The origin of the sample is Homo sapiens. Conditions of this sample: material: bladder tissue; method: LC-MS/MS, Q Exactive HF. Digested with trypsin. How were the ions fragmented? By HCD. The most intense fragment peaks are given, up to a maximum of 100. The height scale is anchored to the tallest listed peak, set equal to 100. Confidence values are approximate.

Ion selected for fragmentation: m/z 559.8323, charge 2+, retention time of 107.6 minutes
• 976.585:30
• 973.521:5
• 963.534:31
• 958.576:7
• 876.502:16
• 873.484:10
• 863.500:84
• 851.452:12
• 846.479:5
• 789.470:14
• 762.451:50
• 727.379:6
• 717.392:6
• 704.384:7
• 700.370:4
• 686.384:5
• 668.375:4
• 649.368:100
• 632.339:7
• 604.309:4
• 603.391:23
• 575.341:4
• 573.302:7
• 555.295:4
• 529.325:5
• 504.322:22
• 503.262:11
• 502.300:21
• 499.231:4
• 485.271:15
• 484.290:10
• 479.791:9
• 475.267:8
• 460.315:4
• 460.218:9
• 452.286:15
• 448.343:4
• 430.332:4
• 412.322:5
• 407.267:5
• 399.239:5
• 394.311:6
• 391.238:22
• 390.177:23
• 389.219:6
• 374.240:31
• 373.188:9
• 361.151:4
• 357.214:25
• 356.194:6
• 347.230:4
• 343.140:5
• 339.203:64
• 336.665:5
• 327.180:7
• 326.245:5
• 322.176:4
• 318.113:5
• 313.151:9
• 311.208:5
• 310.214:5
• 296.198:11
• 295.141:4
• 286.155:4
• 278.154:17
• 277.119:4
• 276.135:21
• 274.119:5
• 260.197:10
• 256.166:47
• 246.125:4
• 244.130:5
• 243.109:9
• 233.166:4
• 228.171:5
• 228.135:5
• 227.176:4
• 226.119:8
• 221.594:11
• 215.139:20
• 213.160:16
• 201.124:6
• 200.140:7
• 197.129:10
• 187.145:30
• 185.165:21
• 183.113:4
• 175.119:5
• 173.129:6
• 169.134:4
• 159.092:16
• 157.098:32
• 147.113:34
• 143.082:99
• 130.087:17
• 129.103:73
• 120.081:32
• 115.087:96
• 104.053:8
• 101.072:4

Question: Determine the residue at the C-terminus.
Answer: Lysine, i.e. K.

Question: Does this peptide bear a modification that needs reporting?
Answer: Yes, the peptide has carbamylation on the N-terminus.

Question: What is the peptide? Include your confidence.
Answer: [+43.0058]-VLTLFQNIK
Probability: 99%

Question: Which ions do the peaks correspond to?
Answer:
- 101.07: imm(Q)
- 115.09: a1
- 120.08: imm(F)
- 129.10: y1-18
- 130.09: y1-17
- 143.08: b1
- 147.11: y1
- 187.15: internal-LT-28
- 197.13: internal-LT-18
- 200.14: internal-NI-28
- 215.14: internal-LT
- 228.14: internal-NI
- 228.17: a2
- 243.11: internal-QN
- 256.17: b2
- 260.20: y2
- 276.14: internal-FQ
- 339.20: b3-18
- 356.19: internal-QNI
- 357.21: b3
- 374.24: y3
- 389.22: internal-LFQ
- 390.18: internal-FQN
- 452.29: b4-18
- 479.79: y8-18^2+
- 484.29: y4-18
- 485.27: y4-17
- 502.30: y4
- 503.26: internal-LFQN
- 632.34: y5-17
- 649.37: y5
- 762.45: y6
- 846.48: y7-17
- 863.50: y7
- 958.58: y8-18
- 976.59: y8
Probably co-isolated: ADMVIEAVFEDLSLK [z=3] - b3 318.11, y3 347.23, y4 460.32, y5 575.34, y6 704.38, y7 851.45